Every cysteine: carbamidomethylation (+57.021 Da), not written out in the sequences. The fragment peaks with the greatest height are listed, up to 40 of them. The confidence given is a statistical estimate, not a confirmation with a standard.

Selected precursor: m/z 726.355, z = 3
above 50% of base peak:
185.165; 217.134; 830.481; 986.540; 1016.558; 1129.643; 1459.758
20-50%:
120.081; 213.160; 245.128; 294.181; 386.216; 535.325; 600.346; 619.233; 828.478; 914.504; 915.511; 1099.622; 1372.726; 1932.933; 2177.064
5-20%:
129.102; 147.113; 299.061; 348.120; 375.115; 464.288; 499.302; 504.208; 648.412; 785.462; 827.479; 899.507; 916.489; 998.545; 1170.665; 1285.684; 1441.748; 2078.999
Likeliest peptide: PFGSDDVSSDALSNHLAGLFK
Match confidence: 99%
Chemical formula: C96H145N25O33
Explained intensity: 54%
Backbone bonds with an ion: 16 of 20
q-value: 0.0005
Observed mass: 2176.043 Da
Peak labels: 1459.758 is y14 | 217.134 is a2 | 986.540 is y9 | 1932.933 is y19 | 294.181 is y2 | 120.081 is immonium F | 1099.622 is y10 | 1372.726 is y13 | 245.128 is b2 | 619.233 is b6 | 535.325 is y5 | 648.412 is y6 | 375.115 is internal GSDD | 147.113 is y1 | 785.462 is y7 | 1441.748 is y14-H2O | 899.507 is y8 | 129.102 is y1-H2O | 504.208 is b5 | 1285.684 is y12 | 1170.665 is y11 | 464.288 is y4

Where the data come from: The study's record names Spodoptera frugiperda and Trichoplusia ni. The sample: strain: High Five; material: cells; extract: tryptic peptides, high pH reversed-phase prefractionated; method: MaxQuant Andromeda peak list, HCD FTMS. Enzyme: trypsin. Multiply charged fragments may be listed at their singly charged m/z, since the data were charge-deconvoluted.